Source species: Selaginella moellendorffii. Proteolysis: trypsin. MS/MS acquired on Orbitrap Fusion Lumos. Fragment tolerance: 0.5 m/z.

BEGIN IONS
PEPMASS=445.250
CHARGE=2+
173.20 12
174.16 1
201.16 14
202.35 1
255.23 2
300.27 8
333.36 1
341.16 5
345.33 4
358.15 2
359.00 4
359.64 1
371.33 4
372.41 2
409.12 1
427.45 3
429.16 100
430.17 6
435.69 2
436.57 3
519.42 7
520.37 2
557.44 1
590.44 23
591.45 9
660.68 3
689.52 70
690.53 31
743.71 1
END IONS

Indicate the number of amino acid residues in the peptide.
The peptide is 7 residues long.

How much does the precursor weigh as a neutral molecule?
Neutral mass = 2 × (m/z − 1.00728) = 888.485 Da.

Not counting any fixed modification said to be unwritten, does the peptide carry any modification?
None.

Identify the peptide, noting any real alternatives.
{"SLVAWWK": "high"}

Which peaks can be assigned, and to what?
333.36 = y2+ | 519.42 = y3+ | 590.44 = y4+ | 689.52 = y5+ | 345.33 = y5++ | 201.16 = b2+ | 300.27 = b3+ | 371.33 = b4+ | 557.44 = b5+ | 173.20 = a2+ | 436.57 = prec-H2O++ | 520.37 = y3+ isotope | 591.45 = y4+ isotope | 690.53 = y5+ isotope